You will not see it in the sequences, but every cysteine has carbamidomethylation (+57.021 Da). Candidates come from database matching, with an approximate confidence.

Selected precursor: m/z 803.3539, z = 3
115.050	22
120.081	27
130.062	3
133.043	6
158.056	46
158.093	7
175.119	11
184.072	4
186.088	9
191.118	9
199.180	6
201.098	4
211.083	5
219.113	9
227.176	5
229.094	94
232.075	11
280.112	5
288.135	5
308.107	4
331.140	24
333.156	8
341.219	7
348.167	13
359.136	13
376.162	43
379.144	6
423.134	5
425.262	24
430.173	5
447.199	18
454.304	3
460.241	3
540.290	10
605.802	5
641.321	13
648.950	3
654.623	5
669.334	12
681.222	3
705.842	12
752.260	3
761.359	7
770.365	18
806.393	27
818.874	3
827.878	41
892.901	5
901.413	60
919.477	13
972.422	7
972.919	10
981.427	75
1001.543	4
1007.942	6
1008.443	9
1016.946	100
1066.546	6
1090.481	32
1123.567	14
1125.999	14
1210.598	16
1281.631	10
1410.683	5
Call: (+43.01)-NAFACFDEEASGFIHEDHLR
Conf.: confident
Monoisotopic mass: 2407.0288 Da | Precursor neutral mass: 2407.040 Da | Order not fixed by the main ion series: H18-L19
Peak assignments: 1016.946 -> y17++ | 229.094 -> b2 | 981.427 -> y16++ | 901.413 -> y15++ | 158.056 -> b1 | 376.162 -> b3 | 827.878 -> y14++ | 1090.481 -> y18++ | 806.393 -> y6 | 120.081 -> imm. F | 425.262 -> y3 | 770.365 -> y13++ | 447.199 -> b4 | 1210.598 -> y10 | 1125.999 -> y19++ | 1123.567 -> y9 | 359.136 -> b3-NH3 | 348.167 -> a3 | 641.321 -> y11++ | 919.477 -> y7 | 669.334 -> y5 | 705.842 -> y12++ | 175.119 -> y1 | 232.075 -> int AC | 540.290 -> y4 | 972.919 -> y16-NH3++ | 1281.631 -> y11 | 219.113 -> int AF | 191.118 -> int AF-CO | 1008.443 -> y17-H2O++ M+1 | 972.422 -> y16-H2O++ | 761.359 -> y13-H2O++ | 158.093 -> y1-NH3 | 1066.546 -> y8 | 133.043 -> imm. C(cam) | 379.144 -> int FAC | 1007.942 -> y17-H2O++ | 605.802 -> y10++ | 280.112 -> int CF-CO | 430.173 -> b4-NH3 | 892.901 -> y15-NH3++ | 1410.683 -> y12 | 423.134 -> int CFD | 211.083 -> b2-H2O | 308.107 -> int CF | 201.098 -> a2 | 130.062 -> a1 | 460.241 -> y7++ | 818.874 -> y14-H2O++

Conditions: Organism(s): Homo sapiens. Recorded for this sample: clinical group: histologically normal; time: adult; material: kidney; extract: basic reversed-phase peptide fractionation; method: basic reversed-phase fractionation, LTQ Orbitrap Velos; fraction: 03. Proteolytic enzyme: trypsin. The spectra were recorded with HCD fragmentation.